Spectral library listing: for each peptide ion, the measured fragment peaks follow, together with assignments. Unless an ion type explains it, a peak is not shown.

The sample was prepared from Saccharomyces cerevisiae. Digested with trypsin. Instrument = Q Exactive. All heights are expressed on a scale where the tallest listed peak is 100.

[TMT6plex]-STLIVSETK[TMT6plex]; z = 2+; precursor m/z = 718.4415
230.171 100 (tag ion)
289.209 5 (a1)
317.203 13 (b1)
376.277 20 (y1)
390.257 6 (a2)
418.251 15 (b2)
477.325 13 (y2)
503.341 10 (a3)
531.336 26 (b3)
644.420 25 (b4)
693.401 18 (y4)
743.488 12 (b5)
792.469 18 (y5)
905.552 10 (y6)
Probability correct: 99%

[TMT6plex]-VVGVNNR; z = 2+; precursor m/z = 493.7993
112.087 11 (Imm-R-NH3)
158.093 11 (y1-NH3)
175.119 31 (y1)
230.171 100 (tag ion)
272.136 9 (y2-NH3)
301.244 29 (a1)
329.239 35 (b1)
386.179 10 (y3-NH3)
428.308 15 (b2)
485.287 6 (p-NH3++)
485.330 46 (b3)
556.403 11 (a4)
559.296 12 (y5)
584.398 20 (b4)
641.337 6 (y6-NH3)
658.363 27 (y6)
698.441 15 (b5)
Probability correct: 99%

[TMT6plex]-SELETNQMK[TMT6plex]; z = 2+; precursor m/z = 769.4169
230.171 100 (tag ion)
289.208 8 (a1)
317.203 18 (b1)
376.277 32 (y1)
418.251 14 (a2)
446.246 42 (b2)
507.317 20 (y2)
531.335 10 (a3)
559.330 21 (b3)
618.349 6 (y3-NH3)
635.376 12 (y3)
660.378 11 (a4)
688.373 33 (b4)
749.419 12 (y4)
760.417 5 (p-H2O++)
760.908 8 (p-NH3++)
771.411 5 (b5-H2O)
789.421 13 (b5)
850.467 19 (y5)
903.463 17 (b6)
979.511 11 (y6)
1003.528 8 (a7)
1031.523 19 (b7)
1092.595 10 (y7)
1162.563 8 (b8)
Probability correct: 99%

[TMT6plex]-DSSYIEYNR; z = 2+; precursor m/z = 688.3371
112.087 10 (Imm-R-NH3)
136.076 44 (Imm-Y)
158.093 10 (y1-NH3)
175.119 38 (y1)
230.171 100 (tag ion)
272.136 10 (y2-NH3)
345.198 18 (b1)
432.230 5 (b2)
435.200 6 (y3-NH3)
452.227 18 (y3)
519.263 18 (b3)
654.331 16 (a4)
682.326 47 (b4)
767.418 6 (a5)
795.410 23 (b5)
896.458 7 (a6)
924.452 29 (b6)
1031.482 27 (y8)
Probability correct: 99%

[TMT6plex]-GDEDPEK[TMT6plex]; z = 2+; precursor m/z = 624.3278
230.171 91 (tag ion)
287.192 4 (b1)
376.276 28 (y1)
402.219 20 (b2)
503.267 7 (a3)
505.321 5 (y2)
531.262 12 (b3)
602.372 88 (y3)
615.325 3 (p-H2O++)
646.289 100 (b4)
717.399 5 (y4)
844.391 4 (a6)
846.443 4 (y5)
872.382 7 (b6)
Probability correct: 99%

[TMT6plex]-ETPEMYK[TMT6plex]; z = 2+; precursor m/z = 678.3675
136.076 7 (Imm-Y)
230.171 100 (tag ion)
331.219 13 (a1)
359.214 25 (b1)
376.277 23 (y1)
432.267 7 (a2)
460.261 18 (b2)
539.340 13 (y2)
670.380 9 (y3)
686.357 12 (b4)
817.397 8 (b5)
896.476 22 (y5)
980.460 6 (b6)
997.527 6 (y6)
Probability correct: 95%